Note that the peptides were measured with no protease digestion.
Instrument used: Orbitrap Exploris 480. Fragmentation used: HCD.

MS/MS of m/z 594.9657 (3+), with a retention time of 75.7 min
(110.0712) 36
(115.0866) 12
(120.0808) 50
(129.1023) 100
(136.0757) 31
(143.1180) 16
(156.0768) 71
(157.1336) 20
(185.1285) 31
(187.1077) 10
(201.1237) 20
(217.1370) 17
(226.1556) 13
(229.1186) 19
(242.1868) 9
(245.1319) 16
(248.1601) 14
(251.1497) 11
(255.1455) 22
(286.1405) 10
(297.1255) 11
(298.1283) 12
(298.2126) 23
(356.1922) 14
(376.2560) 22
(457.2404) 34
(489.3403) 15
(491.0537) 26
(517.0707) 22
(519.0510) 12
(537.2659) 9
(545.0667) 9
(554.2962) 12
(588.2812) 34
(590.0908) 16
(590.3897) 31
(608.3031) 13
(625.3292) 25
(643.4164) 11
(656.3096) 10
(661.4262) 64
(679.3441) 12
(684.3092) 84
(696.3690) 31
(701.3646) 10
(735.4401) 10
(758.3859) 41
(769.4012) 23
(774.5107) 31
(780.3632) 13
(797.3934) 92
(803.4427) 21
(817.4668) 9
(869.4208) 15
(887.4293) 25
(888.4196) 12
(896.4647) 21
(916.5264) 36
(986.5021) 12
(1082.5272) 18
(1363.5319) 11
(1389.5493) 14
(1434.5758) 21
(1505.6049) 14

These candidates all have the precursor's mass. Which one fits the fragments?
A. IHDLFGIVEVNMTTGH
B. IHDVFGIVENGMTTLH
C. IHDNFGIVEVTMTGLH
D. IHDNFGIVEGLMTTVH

Pick D, IHDNFGIVEGLMTTVH. Matching b and y ions: 2 for A, 2 for B, 8 for C and 14 for D.

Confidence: 0.99
Fragment ions: y1+ = 156.08, y2+ = 255.15, y3+ = 356.19, y4+ = 457.24, y5+ = 588.28, y6+ = 701.36, y7+ = 758.39, y8+ = 887.43, y9+ = 986.50, b2+ = 251.15, b6+ = 684.31, b7+ = 797.39, b8+ = 896.46, b10+ = 1082.53, y8-H2O+ = 869.42, b7-NH3+ = 780.36, a7+ = 769.40, internal-VEG = 286.14, H immonium = 110.07, F immonium = 120.08